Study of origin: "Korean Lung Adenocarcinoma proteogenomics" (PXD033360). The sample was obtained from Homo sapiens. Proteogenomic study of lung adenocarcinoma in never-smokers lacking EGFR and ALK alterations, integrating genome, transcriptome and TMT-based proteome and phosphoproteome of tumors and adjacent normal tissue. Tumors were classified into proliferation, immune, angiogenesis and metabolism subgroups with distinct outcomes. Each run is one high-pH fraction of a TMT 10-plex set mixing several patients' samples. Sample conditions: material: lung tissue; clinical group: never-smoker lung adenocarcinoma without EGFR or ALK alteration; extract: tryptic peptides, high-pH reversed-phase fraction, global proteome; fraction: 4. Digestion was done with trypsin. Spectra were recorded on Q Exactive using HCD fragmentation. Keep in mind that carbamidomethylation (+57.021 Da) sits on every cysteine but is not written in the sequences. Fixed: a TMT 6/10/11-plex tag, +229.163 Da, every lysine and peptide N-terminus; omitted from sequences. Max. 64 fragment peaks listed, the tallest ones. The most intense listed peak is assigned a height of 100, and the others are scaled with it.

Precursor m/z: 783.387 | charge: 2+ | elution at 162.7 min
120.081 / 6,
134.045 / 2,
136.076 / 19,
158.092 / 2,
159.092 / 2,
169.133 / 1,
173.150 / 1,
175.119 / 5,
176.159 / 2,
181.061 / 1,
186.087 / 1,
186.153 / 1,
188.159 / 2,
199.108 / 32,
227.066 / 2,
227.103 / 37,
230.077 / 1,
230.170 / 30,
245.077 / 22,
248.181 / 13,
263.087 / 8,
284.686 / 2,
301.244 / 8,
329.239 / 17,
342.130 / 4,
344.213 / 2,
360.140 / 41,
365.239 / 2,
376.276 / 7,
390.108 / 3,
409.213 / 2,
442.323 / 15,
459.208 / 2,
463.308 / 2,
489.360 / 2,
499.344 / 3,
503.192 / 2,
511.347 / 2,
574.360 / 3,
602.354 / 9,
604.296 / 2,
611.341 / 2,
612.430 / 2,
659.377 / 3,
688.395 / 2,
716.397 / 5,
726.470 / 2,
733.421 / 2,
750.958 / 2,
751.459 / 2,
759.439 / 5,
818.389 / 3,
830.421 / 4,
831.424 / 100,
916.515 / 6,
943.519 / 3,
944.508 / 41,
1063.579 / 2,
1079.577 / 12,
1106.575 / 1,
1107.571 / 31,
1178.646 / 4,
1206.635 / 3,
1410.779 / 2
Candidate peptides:
1. VLCGGDIYVPED, probability 99%
Mods: only the fixed ones
Chemical formula: C66[13C]4H109N14[15N]O23S
Theoretical neutral mass: 1564.7646 Da
Cleavages seen: 11 of 11
Species: Homo sapiens
Cleavage: one end was not made by the enzyme
Order not shown by the fragments: none
Assigned peaks:
- 831.424: b_6
- 360.140: y_3
- 944.508: b_7
- 227.103: internal-PE
- 199.108: internal-PE-CO
- 1107.571: b_8
- 230.170: intact tag
- 245.077: y_2-H2O
- 136.076: Imm-Y
- 329.239: b_1
- 442.323: b_2
- 1079.577: a_8
- 602.354: b_3
- 263.087: y_2
- 301.244: a_1
- 916.515: a_7
- 716.397: b_5
- 342.130: y_3-H2O
- 1178.646: a_9
- 1206.635: b_9
- 659.377: b_4
- 390.108: internal-CGGD
- 574.360: a_3
- 134.045: y_1
- 459.208: y_4
- 230.077: internal-GGD